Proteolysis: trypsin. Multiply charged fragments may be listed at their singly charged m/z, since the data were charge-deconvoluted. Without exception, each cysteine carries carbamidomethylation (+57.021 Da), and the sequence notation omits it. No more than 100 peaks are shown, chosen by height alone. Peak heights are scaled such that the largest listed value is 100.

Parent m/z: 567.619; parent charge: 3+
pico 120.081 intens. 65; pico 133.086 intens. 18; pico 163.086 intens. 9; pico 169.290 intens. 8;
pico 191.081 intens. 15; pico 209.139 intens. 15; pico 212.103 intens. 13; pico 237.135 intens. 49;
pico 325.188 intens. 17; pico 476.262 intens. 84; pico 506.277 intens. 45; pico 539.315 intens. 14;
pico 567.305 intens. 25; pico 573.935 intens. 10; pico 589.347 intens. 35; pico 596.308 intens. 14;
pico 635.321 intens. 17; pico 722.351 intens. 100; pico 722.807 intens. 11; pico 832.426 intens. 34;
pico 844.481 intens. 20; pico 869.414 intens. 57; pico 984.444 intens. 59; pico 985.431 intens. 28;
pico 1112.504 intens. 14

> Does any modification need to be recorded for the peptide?
None to report.

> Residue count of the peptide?
15 amino acid residues.

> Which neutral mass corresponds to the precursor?
Result 1699.835 Da; calc: (m/z − 1.00728) × 3.

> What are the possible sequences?
HVPAALQDFSELMSR [99%]

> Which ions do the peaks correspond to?
imm F at 120.081 | a2 at 209.139 | b2 at 237.135 | b5 at 476.262 | y4 at 506.277 | b6 at 589.347 | internal-PAALQD at 596.308 | y5 at 635.321 | y6 at 722.351 | b8 at 832.426 | y7 at 869.414 | y8 at 984.444 | y9 at 1112.504

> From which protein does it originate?
Probable ATP-dependent RNA helicase DDX52 (LOC113501635, A0A7E5WD11, Trichoplusia ni), residues 121 to 135.

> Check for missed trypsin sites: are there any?
Missed cleavages: none.

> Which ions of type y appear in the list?
y4, y5, y6, y7, y8 and y9.

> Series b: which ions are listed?
b2, b5, b6 and b8.